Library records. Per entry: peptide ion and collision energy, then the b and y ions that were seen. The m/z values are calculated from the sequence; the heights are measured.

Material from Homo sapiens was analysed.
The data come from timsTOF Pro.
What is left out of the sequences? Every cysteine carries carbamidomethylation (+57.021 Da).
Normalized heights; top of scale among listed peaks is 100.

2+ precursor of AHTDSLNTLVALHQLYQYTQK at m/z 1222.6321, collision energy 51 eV
[425.178:97] <b_4>
[539.282:100] <y_4>
[625.294:85] <b_6>
[830.404:97] <y_6>
[840.385:19] <b_8>
[953.469:95] <b_9>
[1052.537:20] <b_10>
[1208.606:34] <y_9>
[1236.658:39] <b_12>

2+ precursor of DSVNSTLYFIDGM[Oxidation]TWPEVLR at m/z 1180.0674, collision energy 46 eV
[203.066:36] <b_2>
[288.203:43] <y_2>
[387.271:42] <y_3>
[416.178:38] <b_4>
[503.210:66] <b_5>
[516.314:33] <y_4>
[604.257:36] <b_6>
[613.367:100] <y_5>
[717.341:34] <b_7>
[799.446:42] <y_6>
[880.405:30] <b_8>
[900.494:6] <y_7>
[1027.473:38] <b_9>
[1047.529:19] <y_8>
[1104.551:33] <y_9>
[1140.557:45] <b_10>
[1219.578:31] <y_10>
[1332.662:28] <y_11>
[1479.730:25] <y_12>
[1560.689:28] <b_14>
[1642.793:6] <y_13>

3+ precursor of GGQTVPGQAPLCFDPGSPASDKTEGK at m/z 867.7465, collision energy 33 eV
[243.109:26] <b_3>
[344.156:11] <b_4>
[443.225:70] <b_5>
[540.278:12] <b_6>
[562.320:4] <y_5>
[587.291:17] <y_12^2>
[725.358:18] <b_8>
[764.378:10] <y_7>
[796.395:11] <b_9>
[903.422:16] <y_17^2>
[932.468:17] <y_9>
[938.941:23] <y_18^2>
[1002.970:18] <y_19^2>
[1080.007:100] <y_21^2>
[1129.542:11] <y_22^2>
[1173.575:3] <y_12>
[1180.065:22] <y_23^2>
[1199.553:10] <b_24^2>

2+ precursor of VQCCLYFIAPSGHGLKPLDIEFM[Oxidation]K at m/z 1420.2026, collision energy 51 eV
[441.217:14] <y_3>
[570.259:55] <y_4>
[683.343:100] <y_5>
[824.343:27] <b_6>
[971.411:59] <b_7>
[1008.507:61] <y_8>
[1084.495:29] <b_8>
[1136.602:40] <y_9>
[1155.533:41] <b_9>
[1684.873:46] <y_15>

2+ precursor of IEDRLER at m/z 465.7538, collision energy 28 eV
[243.134:81] <b_2>
[304.162:64] <y_2>
[417.246:72] <y_3>
[514.262:84] <b_4>
[573.347:41] <y_4>
[627.346:100] <b_5>
[688.374:13] <y_5>
[756.389:65] <b_6>
[817.416:62] <y_6>

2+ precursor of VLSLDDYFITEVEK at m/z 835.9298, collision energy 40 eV
[213.160:26] <b_2>
[276.155:22] <y_2>
[300.192:100] <b_3>
[375.224:58] <y_3>
[413.276:4] <b_4>
[504.266:36] <y_4>
[528.303:48] <b_5>
[605.314:79] <y_5>
[643.330:26] <b_6>
[718.398:75] <y_6>
[806.393:16] <b_7>
[865.467:18] <y_7>
[1028.530:4] <y_8>
[1066.546:13] <b_9>
[1143.557:19] <y_9>
[1258.584:17] <y_10>
[1371.668:19] <y_11>
[1458.700:15] <y_12>

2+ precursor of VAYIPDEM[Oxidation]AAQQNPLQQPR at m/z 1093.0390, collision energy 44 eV
[272.172:92] <y_2>
[334.176:57] <b_3>
[400.230:83] <y_3>
[447.260:93] <b_4>
[528.289:9] <y_4>
[738.426:69] <y_6>
[852.469:9] <y_7>
[980.527:100] <y_8>
[1006.455:40] <b_9>
[1108.586:19] <y_9>
[1179.623:9] <y_10>
[1205.551:21] <b_11>
[1250.660:21] <y_11>
[1333.609:18] <b_12>
[1526.738:20] <y_13>